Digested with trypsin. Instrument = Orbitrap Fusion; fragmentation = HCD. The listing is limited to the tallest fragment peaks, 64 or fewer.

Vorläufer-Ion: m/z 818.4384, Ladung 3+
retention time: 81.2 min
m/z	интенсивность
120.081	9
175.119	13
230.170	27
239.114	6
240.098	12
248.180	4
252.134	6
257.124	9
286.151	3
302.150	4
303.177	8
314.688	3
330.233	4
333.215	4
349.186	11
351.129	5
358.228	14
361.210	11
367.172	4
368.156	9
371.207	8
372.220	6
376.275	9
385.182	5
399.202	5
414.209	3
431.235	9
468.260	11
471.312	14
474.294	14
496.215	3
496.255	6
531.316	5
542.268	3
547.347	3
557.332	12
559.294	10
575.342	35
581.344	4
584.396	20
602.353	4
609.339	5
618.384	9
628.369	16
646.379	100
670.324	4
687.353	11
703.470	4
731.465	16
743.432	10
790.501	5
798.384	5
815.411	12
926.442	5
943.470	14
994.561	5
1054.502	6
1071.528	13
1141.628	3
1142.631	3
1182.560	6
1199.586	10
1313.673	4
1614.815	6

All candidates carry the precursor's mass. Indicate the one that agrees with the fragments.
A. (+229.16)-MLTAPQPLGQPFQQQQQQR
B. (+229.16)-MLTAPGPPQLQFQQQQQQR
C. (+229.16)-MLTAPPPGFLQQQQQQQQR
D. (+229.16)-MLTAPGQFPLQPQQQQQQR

(+229.16)-MLTAPPPGFLQQQQQQQQR, choice C.

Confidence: 99%
Peak assignments:
m/z 646.38: b4
m/z 575.34: b3
m/z 230.17: cleaved tag
m/z 628.37: b4-H2O
m/z 943.47: y7
m/z 474.29: b2
m/z 1071.53: y8
m/z 175.12: y1
m/z 557.33: b3-H2O
m/z 815.41: y6
m/z 687.35: y5
m/z 361.21: b1
m/z 349.19: internal PPPG
m/z 743.43: b5
m/z 559.29: y4
m/z 1199.59: y9
m/z 120.08: F immonium
m/z 257.12: internal QQ
m/z 431.24: y3
m/z 618.38: a4
m/z 303.18: y2
m/z 1182.56: y9-NH3
m/z 496.26: internal PPPGF
m/z 1054.50: y8-NH3
m/z 252.13: internal PPG
m/z 385.18: internal QQQ
m/z 926.44: y7-NH3
m/z 609.34: internal PPPGFL
m/z 798.38: y6-NH3
m/z 994.56: b8
m/z 399.20: internal PPGF
m/z 333.22: a1
m/z 302.15: internal PGF
m/z 670.32: y5-NH3
m/z 1142.63: b9 isotope
m/z 286.15: y2-NH3
m/z 542.27: y4-NH3
m/z 547.35: a3
m/z 414.21: y3-NH3
m/z 1141.63: b9